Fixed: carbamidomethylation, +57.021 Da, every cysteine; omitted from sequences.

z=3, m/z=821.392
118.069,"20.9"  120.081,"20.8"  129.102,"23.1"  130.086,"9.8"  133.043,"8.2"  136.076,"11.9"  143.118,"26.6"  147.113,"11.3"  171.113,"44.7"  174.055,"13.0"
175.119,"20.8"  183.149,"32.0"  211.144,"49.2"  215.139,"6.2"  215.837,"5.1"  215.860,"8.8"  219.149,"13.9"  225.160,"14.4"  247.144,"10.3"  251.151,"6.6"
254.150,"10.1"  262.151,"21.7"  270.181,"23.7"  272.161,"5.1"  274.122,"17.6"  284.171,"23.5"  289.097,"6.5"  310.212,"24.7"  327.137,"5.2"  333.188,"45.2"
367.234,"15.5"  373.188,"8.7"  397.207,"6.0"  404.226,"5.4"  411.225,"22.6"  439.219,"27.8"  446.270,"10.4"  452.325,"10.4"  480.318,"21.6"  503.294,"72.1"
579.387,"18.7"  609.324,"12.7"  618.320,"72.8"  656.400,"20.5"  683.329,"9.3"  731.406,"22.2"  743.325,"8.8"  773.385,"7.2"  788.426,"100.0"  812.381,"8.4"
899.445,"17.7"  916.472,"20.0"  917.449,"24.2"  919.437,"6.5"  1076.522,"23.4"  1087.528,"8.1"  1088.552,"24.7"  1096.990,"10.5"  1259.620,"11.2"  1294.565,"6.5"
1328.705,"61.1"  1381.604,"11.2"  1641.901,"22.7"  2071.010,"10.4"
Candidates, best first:
#1 GLVPLVGSNDESW[Dioxidation]CQGLDGLASR 90%
Molecular formula: C103H164N30O38S
Theoretical neutral mass: 2461.1544 Da
Share of listed intensity explained: 55%
Source protein: Fructose-bisphosphate aldolase (LOC100836194, I1IN47)
Location: 140-162
Organism: Brachypodium distachyon
Observed mass: 2461.154 Da
Peak annotations: 788.426 [y8], 618.320 [y6], 503.294 [y5], 211.144 [int(PL)], 333.188 [y3], 171.113 [b2], 183.149 [int(PL-CO)], 143.118 [a2], 310.212 [int(LVP)], 270.181 [b3], 1076.522 [y10], 731.406 [y7], 262.151 [y2], 480.318 [b5], 175.119 [y1], 579.387 [b6], 367.234 [b4], 1381.604 [y12], 1096.990 [y20++], 452.325 [a5], 446.270 [y4], 254.150 [int(LAS-H2O)], 133.043 [C(cam) immonium], 289.097 [int(CQ)], 272.161 [int(LAS)]

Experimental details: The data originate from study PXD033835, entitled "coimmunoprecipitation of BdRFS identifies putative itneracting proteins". Taxon: Brachypodium distachyon. Experimental condition: material: leaf; health: healthy; extract: co-immunoprecipitation eluate, in-gel trypsin digest. Proteins were proteolysed with trypsin. Instrument: Q Exactive HF. Note that fragments of known charge are reported as if singly charged.